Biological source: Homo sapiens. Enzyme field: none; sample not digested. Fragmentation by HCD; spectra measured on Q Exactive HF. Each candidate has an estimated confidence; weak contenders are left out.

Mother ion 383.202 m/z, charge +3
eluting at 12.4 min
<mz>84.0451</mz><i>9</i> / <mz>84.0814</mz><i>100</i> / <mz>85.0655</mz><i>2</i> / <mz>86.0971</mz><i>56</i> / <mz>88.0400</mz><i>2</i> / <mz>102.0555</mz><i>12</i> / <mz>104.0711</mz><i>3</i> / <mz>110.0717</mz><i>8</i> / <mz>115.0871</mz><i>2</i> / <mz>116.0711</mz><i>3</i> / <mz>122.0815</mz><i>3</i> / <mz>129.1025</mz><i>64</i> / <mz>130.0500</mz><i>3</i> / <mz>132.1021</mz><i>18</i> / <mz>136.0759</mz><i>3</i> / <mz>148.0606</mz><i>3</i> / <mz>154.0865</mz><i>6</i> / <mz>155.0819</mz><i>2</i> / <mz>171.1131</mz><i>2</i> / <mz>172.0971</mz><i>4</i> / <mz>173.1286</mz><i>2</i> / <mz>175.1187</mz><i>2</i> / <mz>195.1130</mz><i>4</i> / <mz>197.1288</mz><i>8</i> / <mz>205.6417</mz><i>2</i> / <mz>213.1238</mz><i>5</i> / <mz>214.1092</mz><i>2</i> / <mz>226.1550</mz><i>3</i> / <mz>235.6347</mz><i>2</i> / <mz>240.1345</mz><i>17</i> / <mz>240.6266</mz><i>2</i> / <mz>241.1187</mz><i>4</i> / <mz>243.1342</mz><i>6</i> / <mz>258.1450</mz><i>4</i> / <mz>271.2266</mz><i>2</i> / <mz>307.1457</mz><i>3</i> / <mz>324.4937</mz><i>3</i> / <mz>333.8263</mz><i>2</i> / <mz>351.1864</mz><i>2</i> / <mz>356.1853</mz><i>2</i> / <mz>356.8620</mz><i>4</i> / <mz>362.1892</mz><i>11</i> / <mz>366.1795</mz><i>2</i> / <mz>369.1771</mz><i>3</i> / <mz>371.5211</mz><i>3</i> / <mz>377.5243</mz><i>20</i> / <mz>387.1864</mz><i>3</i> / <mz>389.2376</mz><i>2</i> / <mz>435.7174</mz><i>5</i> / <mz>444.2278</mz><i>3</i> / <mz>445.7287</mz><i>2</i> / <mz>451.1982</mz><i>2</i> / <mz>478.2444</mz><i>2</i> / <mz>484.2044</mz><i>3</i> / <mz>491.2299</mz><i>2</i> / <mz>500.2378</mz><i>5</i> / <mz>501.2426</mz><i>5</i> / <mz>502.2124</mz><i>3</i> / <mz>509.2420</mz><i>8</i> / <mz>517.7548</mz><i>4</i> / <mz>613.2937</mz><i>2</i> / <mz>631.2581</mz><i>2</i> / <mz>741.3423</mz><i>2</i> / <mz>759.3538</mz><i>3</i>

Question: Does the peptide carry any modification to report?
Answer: No, none to report.

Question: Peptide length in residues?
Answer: It has 9 residues.

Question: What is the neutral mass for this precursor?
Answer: First m/z − 1.00728, then × 3: 1146.584 Da.

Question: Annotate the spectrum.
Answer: 84.0814 imm K-17; 86.0971 imm L/I; 377.5243 parent-17^3+; 132.1021 y1; 240.1345 b2-18; 102.0555 imm E; 84.0451 imm E-18; 243.1342 y2-18; 501.2426 y8-18^2+; 500.2378 b8-17^2+; 435.7174 b7-17^2+; 258.1450 b2; 241.1187 b2-17; 387.1864 int EKE; 369.1771 int EKE-18; 759.3538 b6; 307.1457 b5-17^2+; 502.2124 int EKED; 444.2278 b7^2+; 88.0400 imm D; 741.3423 b6-18; 445.7287 y7^2+; 389.2376 y3

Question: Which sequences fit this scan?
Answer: KEKEDEKEL (near certain)

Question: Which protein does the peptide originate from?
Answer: Remodeling and spacing factor 1 (RSF1, Q96T23), residues 278 to 286.

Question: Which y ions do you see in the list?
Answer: y1, y3 and y7.